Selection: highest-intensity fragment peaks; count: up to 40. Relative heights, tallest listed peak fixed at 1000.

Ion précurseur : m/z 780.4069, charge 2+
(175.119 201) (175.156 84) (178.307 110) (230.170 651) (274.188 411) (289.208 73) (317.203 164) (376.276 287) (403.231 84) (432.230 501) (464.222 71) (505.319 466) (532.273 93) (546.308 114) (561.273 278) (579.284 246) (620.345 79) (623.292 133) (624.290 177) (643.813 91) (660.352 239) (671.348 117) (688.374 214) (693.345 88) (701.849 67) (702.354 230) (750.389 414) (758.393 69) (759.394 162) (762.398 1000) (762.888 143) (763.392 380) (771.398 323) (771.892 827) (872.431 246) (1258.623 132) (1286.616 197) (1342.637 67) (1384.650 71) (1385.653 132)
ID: [+229.1629]-STQNPDREEVR
Estimated probability: 99%
Modified residues: a TMT 6/10/11-plex tag on the N-terminus
Formula: C60[13C]4H107N20[15N]O24
Cleavages seen: 8 of 10
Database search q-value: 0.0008
Measured neutral mass: 1558.799 Da
Order not fixed by the main ion series: T2-Q3, P5-D6
Ions assigned:
y1+ 175.12
intact tag 230.17
y2+ 274.19
a1+ 289.21
b1+ 317.20
y3+ 403.23
y4+ 532.27
b3+ 546.31
b9++ 643.81
b4+ 660.35
y5-NH3+ 671.35
y5+ 688.37
b10++ 693.35
parent-H2O++ 771.40
parent-NH3++ 771.89
b6+ 872.43
a9+ 1258.62
b9+ 1286.62

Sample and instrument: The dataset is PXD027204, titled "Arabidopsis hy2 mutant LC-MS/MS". The sample was obtained from Arabidopsis thaliana. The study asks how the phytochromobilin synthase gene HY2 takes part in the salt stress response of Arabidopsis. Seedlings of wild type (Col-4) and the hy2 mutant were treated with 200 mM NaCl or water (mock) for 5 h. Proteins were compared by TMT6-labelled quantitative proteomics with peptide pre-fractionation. Experimental condition: strain: Col-4; material: seedlings; genotype: wild type; medium: half-strength Murashige and Skoog, 1% sucrose, agar; fraction: 5. The proteins underwent trypsin digestion. How were the spectra acquired? On Orbitrap Fusion Lumos, using HCD.